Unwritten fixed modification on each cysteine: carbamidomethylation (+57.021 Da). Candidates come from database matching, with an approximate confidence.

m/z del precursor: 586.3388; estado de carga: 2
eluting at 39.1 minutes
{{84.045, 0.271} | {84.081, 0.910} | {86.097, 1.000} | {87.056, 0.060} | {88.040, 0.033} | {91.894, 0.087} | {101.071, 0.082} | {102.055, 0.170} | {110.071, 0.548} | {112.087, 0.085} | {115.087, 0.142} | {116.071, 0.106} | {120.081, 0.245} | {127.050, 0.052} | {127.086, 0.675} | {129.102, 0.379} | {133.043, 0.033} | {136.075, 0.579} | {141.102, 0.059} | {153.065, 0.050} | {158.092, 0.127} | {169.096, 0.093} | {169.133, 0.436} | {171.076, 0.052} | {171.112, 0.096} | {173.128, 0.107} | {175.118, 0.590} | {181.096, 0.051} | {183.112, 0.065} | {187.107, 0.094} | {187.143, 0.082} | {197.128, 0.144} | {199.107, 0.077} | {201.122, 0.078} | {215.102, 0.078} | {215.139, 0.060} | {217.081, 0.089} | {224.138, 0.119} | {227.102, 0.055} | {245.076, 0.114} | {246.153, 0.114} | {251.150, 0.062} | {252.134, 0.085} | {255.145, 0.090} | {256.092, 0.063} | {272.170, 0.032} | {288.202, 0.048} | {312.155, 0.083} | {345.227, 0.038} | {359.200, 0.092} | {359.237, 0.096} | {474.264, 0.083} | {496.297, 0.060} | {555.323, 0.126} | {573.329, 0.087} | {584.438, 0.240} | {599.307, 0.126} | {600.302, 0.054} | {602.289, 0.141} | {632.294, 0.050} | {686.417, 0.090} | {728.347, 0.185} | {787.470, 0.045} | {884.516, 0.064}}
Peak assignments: 175.118 (y1 +R), 246.153 (y2 +A), 345.227 (y3 +V), 474.264 (y4 +E), 573.329 (y5 +V), 686.417 (y6 +L), 787.470 (y7 +T), 884.516 (y8 +P), 187.107 (b2 +VS), 158.092 (y1-NH3), 555.323 (y5-H2O), 169.096 (b2-H2O), 84.045 (immonium E-H2O), 86.097 (immonium L/I), 102.055 (immonium E), 112.087 (immonium R-NH3)
Candidates, best first:
1. VSTPTLVEVAR [secure]
Theoretical neutral mass: 1170.6608 Da | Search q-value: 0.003 | From protein: Albumin (ALB, A0A6I9IHM8) | Organism: Vicugna pacos | Order not fixed by the main ion series: V1-S2

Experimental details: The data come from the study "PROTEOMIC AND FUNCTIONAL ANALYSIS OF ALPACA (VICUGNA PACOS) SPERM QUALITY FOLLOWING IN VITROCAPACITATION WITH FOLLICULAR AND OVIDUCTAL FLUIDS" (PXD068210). The sample comes from Vicugna pacos. Recorded for this sample: material: follicular fluid; time: preovulatory (7-9 mm follicles). Protease: trypsin. Spectra were recorded on Q Exactive using HCD fragmentation.